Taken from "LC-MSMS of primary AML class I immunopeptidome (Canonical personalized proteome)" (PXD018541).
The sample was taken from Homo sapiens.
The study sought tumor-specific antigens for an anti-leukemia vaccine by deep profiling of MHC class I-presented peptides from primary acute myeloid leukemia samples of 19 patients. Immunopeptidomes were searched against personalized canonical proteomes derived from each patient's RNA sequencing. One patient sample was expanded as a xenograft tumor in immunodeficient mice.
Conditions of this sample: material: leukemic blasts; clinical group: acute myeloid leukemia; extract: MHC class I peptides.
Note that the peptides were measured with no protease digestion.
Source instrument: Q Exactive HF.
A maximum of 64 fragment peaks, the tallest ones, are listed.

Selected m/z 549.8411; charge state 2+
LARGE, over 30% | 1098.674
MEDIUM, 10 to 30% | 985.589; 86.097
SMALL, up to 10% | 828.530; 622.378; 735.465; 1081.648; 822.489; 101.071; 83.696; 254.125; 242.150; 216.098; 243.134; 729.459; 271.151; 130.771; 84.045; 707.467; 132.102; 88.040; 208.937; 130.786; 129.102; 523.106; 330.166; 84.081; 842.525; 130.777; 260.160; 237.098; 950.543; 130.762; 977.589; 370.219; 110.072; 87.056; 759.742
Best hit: NRVLRISQL, 99%
Modified residues: none
Precursor mass error: +0.7 ppm
Matched intensity: 76%
Cleavages seen: 4 of 8
Species: Homo sapiens
Precursor neutral mass: 1097.668 Da
Stretches of unproven order: N1-R2, L4-S7
What each peak is:
84.045	immonium Q-17
86.097	immonium L/I
87.056	a1
101.071	immonium Q
132.102	y1
242.150	y2-18
243.134	y2-17
254.125	b2-17
260.160	y2
271.151	b2
330.166	y3-17
370.219	b3
622.378	b5-17
729.459	y6
735.465	b6-17
822.489	b7-17
828.530	y7
1098.674	precursor